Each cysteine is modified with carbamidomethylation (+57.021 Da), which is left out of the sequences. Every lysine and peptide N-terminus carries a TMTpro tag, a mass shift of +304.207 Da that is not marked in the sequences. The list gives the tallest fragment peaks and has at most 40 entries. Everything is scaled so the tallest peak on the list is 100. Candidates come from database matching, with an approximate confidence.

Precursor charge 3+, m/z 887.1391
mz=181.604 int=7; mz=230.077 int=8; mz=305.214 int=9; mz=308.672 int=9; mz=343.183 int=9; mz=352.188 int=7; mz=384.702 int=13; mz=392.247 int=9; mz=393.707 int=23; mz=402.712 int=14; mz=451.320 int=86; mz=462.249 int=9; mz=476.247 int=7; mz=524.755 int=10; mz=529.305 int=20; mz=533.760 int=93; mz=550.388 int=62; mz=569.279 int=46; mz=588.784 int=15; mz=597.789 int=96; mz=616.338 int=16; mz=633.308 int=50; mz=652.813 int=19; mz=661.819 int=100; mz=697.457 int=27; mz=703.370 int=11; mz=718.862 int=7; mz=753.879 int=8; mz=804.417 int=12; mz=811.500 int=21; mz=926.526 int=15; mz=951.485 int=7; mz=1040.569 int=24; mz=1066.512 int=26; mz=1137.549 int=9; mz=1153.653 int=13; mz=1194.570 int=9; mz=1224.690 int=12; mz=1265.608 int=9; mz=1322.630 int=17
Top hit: SHSSTFDAGAGIALNDNFVK [very high]
Modified residues: only the fixed ones; Molecular formula: C105[13C]14H185N27[15N]4O37; Calculated monoisotopic mass: 2658.3899 Da; Share of listed intensity explained: 96%; Measured neutral mass: 2658.395 Da; Specificity: one end was not made by the enzyme; Residues whose order the peaks leave open: none
Fragment annotation: 661.819: b11 2+, 597.789: b9 2+, 533.760: b7 2+, 451.320: y1, 550.388: y2, 633.308: b10 2+, 569.279: b8 2+, 697.457: y3, 1066.512: b7, 1040.569: y6, 393.707: b5-H2O 2+, 811.500: y4, 529.305: b2, 652.813: b11-H2O 2+, 1322.630: b11, 616.338: b3, 588.784: b9-H2O 2+, 926.526: y5, 402.712: b5 2+, 1153.653: y7, 804.417: b5, 1224.690: y8, 703.370: b4, 524.755: b7-H2O 2+, 1194.570: b9, 305.214: tag ion, 392.247: b1, 1137.549: b8, 343.183: b4-H2O 2+, 308.672: b3 2+, 1265.608: b10, 753.879: b13 2+, 230.077: int. ND, 476.247: b6 2+, 352.188: b4 2+, 951.485: b6

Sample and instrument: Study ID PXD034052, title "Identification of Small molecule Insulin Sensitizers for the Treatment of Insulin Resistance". Sample from Mus musculus. Proteins were cut into peptides with trypsin. Fragmentation was carried out by HCD, with Orbitrap Eclipse as the instrument.